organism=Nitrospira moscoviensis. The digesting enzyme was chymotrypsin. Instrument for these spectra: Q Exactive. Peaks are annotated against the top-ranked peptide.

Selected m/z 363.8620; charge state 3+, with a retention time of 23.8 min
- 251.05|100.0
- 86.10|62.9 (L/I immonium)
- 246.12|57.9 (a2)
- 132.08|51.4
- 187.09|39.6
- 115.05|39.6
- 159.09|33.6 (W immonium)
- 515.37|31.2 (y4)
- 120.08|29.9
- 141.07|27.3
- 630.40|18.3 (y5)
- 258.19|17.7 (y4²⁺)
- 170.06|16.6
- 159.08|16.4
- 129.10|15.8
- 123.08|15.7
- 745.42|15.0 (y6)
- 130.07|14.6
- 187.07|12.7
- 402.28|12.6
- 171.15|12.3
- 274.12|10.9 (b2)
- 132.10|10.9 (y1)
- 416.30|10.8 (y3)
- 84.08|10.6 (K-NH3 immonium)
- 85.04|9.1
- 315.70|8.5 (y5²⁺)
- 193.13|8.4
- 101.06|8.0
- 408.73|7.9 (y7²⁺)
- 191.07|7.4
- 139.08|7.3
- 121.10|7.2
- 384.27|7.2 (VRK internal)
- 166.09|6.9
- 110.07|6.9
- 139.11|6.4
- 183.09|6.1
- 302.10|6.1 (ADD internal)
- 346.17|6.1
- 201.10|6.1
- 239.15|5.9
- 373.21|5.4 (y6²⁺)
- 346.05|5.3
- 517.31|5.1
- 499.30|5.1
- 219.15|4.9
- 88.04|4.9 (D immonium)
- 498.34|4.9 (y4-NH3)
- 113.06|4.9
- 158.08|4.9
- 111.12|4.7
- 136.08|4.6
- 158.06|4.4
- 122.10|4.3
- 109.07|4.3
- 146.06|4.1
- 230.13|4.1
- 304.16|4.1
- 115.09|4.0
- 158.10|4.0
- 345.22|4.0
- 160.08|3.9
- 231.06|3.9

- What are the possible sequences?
  SWADDVRKL 99%

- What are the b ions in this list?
  b2.